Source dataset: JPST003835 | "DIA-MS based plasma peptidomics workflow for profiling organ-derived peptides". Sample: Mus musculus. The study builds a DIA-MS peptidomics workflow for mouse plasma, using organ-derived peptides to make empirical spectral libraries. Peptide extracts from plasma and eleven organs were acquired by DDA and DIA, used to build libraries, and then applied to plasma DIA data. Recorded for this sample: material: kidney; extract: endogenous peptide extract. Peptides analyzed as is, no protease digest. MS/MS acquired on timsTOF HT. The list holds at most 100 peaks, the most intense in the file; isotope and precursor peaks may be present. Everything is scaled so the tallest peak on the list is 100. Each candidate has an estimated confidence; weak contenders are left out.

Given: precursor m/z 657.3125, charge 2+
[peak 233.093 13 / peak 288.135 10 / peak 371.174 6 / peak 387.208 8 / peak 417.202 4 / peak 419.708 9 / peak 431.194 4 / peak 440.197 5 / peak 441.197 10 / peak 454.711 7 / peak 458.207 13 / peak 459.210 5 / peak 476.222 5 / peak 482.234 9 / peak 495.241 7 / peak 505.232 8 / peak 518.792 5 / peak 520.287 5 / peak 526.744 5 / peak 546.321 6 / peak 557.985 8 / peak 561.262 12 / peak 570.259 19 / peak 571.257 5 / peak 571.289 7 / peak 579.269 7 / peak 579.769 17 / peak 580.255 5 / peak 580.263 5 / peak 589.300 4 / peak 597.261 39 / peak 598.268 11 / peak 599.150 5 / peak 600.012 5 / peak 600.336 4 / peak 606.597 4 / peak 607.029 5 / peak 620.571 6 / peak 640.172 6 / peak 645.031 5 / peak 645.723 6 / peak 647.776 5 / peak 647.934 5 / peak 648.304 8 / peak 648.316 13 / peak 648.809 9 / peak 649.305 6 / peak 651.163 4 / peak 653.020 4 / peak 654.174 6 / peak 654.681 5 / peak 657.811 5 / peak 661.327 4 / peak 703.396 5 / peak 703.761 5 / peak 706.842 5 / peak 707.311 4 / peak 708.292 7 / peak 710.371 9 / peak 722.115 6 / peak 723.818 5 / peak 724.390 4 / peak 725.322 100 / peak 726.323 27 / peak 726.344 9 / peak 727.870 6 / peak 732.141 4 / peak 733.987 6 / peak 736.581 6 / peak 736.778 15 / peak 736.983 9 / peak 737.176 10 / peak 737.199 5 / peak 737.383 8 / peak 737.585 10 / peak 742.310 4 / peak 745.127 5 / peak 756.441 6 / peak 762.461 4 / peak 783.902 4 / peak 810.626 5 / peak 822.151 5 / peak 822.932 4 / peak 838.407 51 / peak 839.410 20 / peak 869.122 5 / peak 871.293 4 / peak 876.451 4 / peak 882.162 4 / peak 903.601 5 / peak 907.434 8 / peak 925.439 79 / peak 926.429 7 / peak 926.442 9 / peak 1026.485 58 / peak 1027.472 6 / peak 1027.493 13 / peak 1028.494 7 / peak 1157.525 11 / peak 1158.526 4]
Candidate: GVMTSIQDRYGS
Est. probability: 0.99
Formula: C54H88N16O20S
Precursor mass error: +1.7 ppm
Backbone bonds with an ion: 7 of 11
From protein: ADP-ribosylation factor GTPase-activating protein 3 (Arfgap3, Q9D8S3)
Location: 512-523
Taxon: Mus musculus
Measured neutral mass: 1312.610 Da
Peak annotations: 482.234 = y4 | 597.261 = y5 | 725.322 = y6 | 838.407 = y7 | 419.708 = y7²⁺ | 925.439 = y8 | 1026.485 = y9 | 1157.525 = y10 | 579.269 = y10²⁺ | 288.135 = b3 | 476.222 = b5 | 589.300 = b6 | 707.311 = y6-H2O | 708.292 = y6-NH3 | 907.434 = y8-H2O | 454.711 = y8-NH3²⁺ | 505.232 = y9-NH3²⁺ | 570.259 = y10-H2O²⁺ | 371.174 = b4-H2O | 458.207 = b5-H2O | 571.289 = b6-H2O | 648.304 = prec-H2O²⁺ | 648.809 = prec-NH3²⁺ | 459.210 = b5-H2O+i | 598.268 = y5+i | 649.305 = prec-NH3²⁺+i | 726.323 = y6+i | 839.410 = y7+i | 926.442 = y8+i | 1027.493 = y9+i | 1028.494 = y9+2i | 1158.526 = y10+i